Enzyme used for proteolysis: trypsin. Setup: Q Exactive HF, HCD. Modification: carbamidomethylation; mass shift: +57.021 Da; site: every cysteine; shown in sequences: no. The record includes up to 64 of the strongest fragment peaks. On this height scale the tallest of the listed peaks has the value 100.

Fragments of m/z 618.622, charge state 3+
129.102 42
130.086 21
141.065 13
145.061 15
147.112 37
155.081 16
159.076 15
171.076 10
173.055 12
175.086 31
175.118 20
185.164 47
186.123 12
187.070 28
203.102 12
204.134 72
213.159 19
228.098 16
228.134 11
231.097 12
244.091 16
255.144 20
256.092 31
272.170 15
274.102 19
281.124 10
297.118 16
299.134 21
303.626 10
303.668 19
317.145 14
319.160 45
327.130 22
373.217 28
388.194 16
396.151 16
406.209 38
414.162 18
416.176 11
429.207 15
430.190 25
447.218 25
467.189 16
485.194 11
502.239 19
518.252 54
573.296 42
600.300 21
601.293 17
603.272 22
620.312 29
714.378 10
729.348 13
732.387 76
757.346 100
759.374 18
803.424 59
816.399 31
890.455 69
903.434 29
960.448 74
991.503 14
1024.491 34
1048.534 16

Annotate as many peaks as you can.
y(1) 175.118, y(2) 272.170, y(3) 373.217, y(5) 573.296, y(6) 759.374, y(7) 816.399, y(8) 903.434, y(9) 960.448, b(2) 231.097, b(5) 603.272, b(7) 757.346, y(2)-NH3 255.144, b(4)-NH3 485.194, a(2) 203.102, a(7) 729.348

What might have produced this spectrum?
TERDTPGHGSGWAETPR - 99%

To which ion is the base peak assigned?
That peak, m/z 757.346, is b(7): the first 7 residues (TERDTPG), charge 1+.

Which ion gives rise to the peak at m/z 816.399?
m/z 816.399 = y(7); the last 7 residues (GWAETPR), charge 1+.

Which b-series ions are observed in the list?
b2, b5 and b7.

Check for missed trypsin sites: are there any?
1, on the C-terminal side of R3.